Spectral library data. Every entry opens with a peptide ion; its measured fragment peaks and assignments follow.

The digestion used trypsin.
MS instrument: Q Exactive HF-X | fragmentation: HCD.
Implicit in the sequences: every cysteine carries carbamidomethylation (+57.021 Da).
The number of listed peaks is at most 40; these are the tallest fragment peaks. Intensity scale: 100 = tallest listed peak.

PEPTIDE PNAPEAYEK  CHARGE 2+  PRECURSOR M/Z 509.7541
[
102.057 <11> = E immonium;
110.073 <81>;
120.083 <11>;
129.104 <100> = y1-H2O;
130.088 <30> = y1-NH3;
136.078 <28> = Y immonium;
147.115 <34> = y1;
167.084 <11>;
171.152 <26>;
175.122 <9>;
183.152 <14>;
184.111 <12> = a2;
195.091 <13>;
199.147 <13>;
212.106 <71> = b2;
219.152 <10>;
258.149 <9> = y2-H2O;
276.159 <11> = y2;
283.144 <37> = b3;
294.159 <18>;
298.145 <11> = internal APE;
300.931 <14>;
368.684 <10> = y6²⁺;
370.692 <19>;
371.195 <21>;
393.229 <11>;
431.245 <8>;
439.224 <10> = y3;
501.245 <11>;
558.299 <25>;
608.279 <8>;
621.400 <8>;
639.306 <10> = y5;
643.325 <16>;
736.363 <55> = y6;
740.385 <8>;
741.386 <18>;
772.372 <8>;
807.400 <27> = y7;
921.443 <29> = y8
]
ID confidence: near certain, 99%